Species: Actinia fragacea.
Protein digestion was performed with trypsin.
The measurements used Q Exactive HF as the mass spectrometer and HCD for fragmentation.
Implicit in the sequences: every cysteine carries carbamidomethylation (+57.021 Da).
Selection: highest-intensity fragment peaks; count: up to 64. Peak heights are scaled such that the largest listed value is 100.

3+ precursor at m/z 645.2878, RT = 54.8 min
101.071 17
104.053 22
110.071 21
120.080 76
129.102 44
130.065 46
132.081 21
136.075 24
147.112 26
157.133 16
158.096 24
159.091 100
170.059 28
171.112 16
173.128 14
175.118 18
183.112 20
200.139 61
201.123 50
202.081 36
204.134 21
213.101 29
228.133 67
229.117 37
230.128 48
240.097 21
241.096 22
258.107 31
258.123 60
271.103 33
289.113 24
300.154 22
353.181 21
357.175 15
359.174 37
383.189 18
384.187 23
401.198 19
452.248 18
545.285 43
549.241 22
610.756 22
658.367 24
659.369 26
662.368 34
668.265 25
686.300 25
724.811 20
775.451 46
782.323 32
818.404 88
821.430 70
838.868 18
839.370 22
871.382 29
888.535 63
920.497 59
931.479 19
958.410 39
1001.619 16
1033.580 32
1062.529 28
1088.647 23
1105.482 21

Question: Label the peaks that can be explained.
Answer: 147.112 [y1 +K], 204.134 [y2 +G], 549.241 [y5 +CGQ], 686.300 [y6 +H], 871.382 [y8 +GQ], 958.410 [y9 +S], 1105.482 [y10 +F], 610.756 [y11²⁺ +D], 668.265 [y12²⁺ +D], 724.811 [y13²⁺ +L], 782.323 [y14²⁺ +D], 838.868 [y15²⁺ +I], 258.123 [b2 +WA], 129.102 [y1-H2O], 230.128 [a2], 300.154 [internal-AID], 101.071 [Q immonium], 110.071 [H immonium], 120.080 [F immonium], 159.091 [W immonium], 839.370 [y15²⁺+i]

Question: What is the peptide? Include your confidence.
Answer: {"WAIDLDDFSGQHCGQGK": 0.99}

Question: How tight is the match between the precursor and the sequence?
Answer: The expected m/z is 645.2881, making the error -0.5 ppm.

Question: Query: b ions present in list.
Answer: b2.

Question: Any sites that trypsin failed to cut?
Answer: No missed sites.

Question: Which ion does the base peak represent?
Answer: The ion W immonium gives the peak at m/z 159.091; it corresponds to the immonium ion of tryptophan.